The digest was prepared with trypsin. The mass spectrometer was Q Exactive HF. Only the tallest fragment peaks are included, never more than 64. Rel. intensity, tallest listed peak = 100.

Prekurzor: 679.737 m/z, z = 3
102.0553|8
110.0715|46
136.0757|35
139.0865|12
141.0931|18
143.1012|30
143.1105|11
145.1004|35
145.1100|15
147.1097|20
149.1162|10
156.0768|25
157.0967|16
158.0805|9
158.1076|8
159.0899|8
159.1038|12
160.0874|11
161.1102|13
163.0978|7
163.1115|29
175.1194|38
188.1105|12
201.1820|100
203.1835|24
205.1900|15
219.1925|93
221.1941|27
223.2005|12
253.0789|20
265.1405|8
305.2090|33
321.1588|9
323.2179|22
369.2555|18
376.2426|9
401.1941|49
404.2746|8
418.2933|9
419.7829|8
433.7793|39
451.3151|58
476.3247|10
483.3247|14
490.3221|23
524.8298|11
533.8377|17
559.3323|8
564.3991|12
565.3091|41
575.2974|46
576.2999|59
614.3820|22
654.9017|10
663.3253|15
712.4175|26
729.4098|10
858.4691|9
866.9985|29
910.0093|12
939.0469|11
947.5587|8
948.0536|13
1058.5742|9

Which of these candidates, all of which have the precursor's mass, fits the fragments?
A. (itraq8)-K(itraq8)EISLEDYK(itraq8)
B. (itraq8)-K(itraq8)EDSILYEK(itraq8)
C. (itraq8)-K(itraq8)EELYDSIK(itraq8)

(itraq8)-K(itraq8)EISLEDYK(itraq8) (A).

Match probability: 0.99
Peak annotations: y1 = 451.3151; b2++ = 433.7793; imm(Y) = 136.0757; b7++ = 712.4175; b3++ = 490.3221; y2 = 614.3820; b1++ = 369.2555; b4++ = 533.8377; b4-H2O++ = 524.8298; b6++ = 654.9017; y3 = 729.4098; y6 = 1058.5742; imm(E) = 102.0553